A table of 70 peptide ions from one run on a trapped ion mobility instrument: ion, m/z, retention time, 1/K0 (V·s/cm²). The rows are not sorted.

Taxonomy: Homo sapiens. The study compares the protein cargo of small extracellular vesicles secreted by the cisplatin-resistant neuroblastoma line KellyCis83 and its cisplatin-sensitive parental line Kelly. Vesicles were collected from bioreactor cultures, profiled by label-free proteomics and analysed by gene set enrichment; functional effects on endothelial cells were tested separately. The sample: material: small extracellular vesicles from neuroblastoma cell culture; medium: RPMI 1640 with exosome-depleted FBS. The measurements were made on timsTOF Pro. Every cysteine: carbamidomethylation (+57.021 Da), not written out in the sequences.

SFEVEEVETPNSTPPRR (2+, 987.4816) RT 23.1 min; 1/K0 = 1.133
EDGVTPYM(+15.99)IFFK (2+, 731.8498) RT 44.9 min; 1/K0 = 0.978
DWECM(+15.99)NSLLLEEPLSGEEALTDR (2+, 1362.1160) RT 50.4 min; 1/K0 = 1.317
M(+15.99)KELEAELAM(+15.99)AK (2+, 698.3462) RT 18.4 min; 1/K0 = 0.983
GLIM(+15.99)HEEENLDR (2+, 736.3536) RT 17.9 min; 1/K0 = 0.987
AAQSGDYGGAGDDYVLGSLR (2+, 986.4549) RT 34.6 min; 1/K0 = 1.139
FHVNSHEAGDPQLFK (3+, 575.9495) RT 21.0 min; 1/K0 = 0.820
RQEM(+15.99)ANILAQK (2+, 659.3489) RT 12.0 min; 1/K0 = 0.952
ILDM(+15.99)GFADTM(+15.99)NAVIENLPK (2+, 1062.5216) RT 44.5 min; 1/K0 = 1.182
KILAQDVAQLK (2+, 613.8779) RT 21.4 min; 1/K0 = 0.944
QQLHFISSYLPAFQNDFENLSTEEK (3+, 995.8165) RT 50.2 min; 1/K0 = 1.039
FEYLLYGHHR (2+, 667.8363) RT 21.5 min; 1/K0 = 0.981
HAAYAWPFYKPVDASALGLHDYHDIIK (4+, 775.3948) RT 41.7 min; 1/K0 = 1.052
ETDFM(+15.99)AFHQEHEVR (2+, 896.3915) RT 16.9 min; 1/K0 = 1.098
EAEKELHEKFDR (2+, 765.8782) RT 10.3 min; 1/K0 = 1.005
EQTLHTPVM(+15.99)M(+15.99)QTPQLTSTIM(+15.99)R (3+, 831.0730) RT 27.3 min; 1/K0 = 0.922
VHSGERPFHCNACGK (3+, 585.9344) RT 8.0 min; 1/K0 = 0.825
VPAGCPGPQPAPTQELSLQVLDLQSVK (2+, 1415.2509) RT 47.8 min; 1/K0 = 1.358
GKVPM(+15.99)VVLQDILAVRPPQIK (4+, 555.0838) RT 44.8 min; 1/K0 = 0.850
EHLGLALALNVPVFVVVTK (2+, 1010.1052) RT 55.7 min; 1/K0 = 1.186
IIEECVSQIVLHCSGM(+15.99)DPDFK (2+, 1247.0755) RT 38.7 min; 1/K0 = 1.349
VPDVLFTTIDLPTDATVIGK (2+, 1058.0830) RT 54.8 min; 1/K0 = 1.262
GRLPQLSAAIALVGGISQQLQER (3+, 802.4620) RT 55.8 min; 1/K0 = 1.069
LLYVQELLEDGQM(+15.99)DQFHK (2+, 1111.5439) RT 45.0 min; 1/K0 = 1.275
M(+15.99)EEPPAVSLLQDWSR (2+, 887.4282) RT 48.7 min; 1/K0 = 1.051
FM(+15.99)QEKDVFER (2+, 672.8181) RT 16.9 min; 1/K0 = 0.971
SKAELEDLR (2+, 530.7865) RT 13.6 min; 1/K0 = 0.858
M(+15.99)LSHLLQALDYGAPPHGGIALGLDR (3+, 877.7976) RT 43.4 min; 1/K0 = 1.094
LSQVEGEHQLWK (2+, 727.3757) RT 20.6 min; 1/K0 = 1.007
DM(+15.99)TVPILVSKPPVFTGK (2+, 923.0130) RT 38.4 min; 1/K0 = 1.160
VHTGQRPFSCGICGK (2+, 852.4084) RT 12.5 min; 1/K0 = 1.042
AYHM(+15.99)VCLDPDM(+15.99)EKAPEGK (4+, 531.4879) RT 16.5 min; 1/K0 = 0.823
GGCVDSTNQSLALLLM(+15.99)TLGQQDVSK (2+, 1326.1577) RT 54.4 min; 1/K0 = 1.331
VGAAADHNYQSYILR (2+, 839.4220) RT 24.4 min; 1/K0 = 1.112
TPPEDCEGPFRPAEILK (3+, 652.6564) RT 32.4 min; 1/K0 = 0.899
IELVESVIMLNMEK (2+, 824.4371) RT 54.4 min; 1/K0 = 1.075
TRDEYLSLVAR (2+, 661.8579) RT 26.0 min; 1/K0 = 0.968
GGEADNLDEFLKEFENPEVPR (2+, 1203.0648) RT 51.2 min; 1/K0 = 1.236
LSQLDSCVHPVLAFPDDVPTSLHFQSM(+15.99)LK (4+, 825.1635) RT 45.4 min; 1/K0 = 1.067
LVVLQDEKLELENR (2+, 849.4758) RT 31.5 min; 1/K0 = 1.114
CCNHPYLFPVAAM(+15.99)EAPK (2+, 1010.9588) RT 29.8 min; 1/K0 = 1.161
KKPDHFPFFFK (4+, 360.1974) RT 28.3 min; 1/K0 = 0.715
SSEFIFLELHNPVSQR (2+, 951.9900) RT 42.5 min; 1/K0 = 1.163
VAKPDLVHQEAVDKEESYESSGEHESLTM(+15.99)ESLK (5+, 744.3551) RT 23.6 min; 1/K0 = 0.994
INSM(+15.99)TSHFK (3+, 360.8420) RT 9.1 min; 1/K0 = 0.682
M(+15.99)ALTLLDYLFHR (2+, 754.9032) RT 53.9 min; 1/K0 = 1.045
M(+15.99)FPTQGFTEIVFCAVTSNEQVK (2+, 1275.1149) RT 55.5 min; 1/K0 = 1.272
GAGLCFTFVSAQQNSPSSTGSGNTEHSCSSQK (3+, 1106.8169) RT 31.3 min; 1/K0 = 1.034
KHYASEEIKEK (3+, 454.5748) RT 8.8 min; 1/K0 = 0.758
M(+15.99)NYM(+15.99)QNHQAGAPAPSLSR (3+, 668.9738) RT 14.0 min; 1/K0 = 0.829
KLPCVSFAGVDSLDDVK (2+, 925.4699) RT 38.3 min; 1/K0 = 1.120
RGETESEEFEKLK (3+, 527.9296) RT 14.6 min; 1/K0 = 0.828
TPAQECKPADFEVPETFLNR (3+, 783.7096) RT 37.1 min; 1/K0 = 0.904
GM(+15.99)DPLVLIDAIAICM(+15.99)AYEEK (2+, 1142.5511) RT 57.5 min; 1/K0 = 1.224
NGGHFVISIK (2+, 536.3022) RT 22.3 min; 1/K0 = 0.874
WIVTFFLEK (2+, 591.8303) RT 53.3 min; 1/K0 = 0.894
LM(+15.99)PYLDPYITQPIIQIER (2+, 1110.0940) RT 51.1 min; 1/K0 = 1.218
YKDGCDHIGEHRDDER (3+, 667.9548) RT 8.1 min; 1/K0 = 0.827
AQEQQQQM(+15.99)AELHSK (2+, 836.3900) RT 9.2 min; 1/K0 = 1.048
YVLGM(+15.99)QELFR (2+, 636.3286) RT 34.5 min; 1/K0 = 0.953
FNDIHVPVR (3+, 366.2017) RT 21.0 min; 1/K0 = 0.748
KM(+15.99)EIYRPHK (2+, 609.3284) RT 8.9 min; 1/K0 = 0.899
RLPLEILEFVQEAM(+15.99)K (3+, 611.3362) RT 51.3 min; 1/K0 = 0.892
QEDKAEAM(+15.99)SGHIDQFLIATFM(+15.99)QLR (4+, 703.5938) RT 48.8 min; 1/K0 = 0.955
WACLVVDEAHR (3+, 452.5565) RT 25.0 min; 1/K0 = 0.769
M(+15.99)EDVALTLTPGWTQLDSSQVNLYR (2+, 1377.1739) RT 49.9 min; 1/K0 = 1.331
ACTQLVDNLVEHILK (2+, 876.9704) RT 48.5 min; 1/K0 = 1.112
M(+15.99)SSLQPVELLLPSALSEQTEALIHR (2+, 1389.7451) RT 55.6 min; 1/K0 = 1.380
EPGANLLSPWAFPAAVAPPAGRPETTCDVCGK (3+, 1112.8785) RT 47.7 min; 1/K0 = 1.091
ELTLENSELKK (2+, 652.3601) RT 18.7 min; 1/K0 = 0.959